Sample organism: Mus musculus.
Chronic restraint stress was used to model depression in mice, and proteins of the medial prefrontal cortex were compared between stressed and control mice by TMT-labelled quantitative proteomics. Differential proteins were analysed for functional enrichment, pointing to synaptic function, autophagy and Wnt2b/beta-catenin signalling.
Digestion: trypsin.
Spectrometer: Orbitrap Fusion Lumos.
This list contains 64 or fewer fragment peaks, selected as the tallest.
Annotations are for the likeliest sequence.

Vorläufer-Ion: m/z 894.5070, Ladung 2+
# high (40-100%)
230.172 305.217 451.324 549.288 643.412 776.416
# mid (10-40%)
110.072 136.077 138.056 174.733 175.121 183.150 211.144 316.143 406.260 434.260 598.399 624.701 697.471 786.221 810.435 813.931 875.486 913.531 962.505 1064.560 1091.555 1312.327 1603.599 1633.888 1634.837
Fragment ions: 451.324: y1; 598.399: y2; 697.471: y3; 913.531: y5; 434.260: b1; 549.288: b2; 776.416: b4; 875.486: b5; 962.505: b6; 1091.555: b7; 406.260: a1; 305.217: tag ion
Best candidate: [+304.2071]-EDLNVSEVFK[+304.2071]
Probability correct: 0.99
Modified residues: a TMTpro tag on the N-terminus and a TMTpro tag on K10
Cleavages seen: 8 of 9
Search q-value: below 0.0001
Species: Mus musculus
Residues the ladder does not order: L3-N4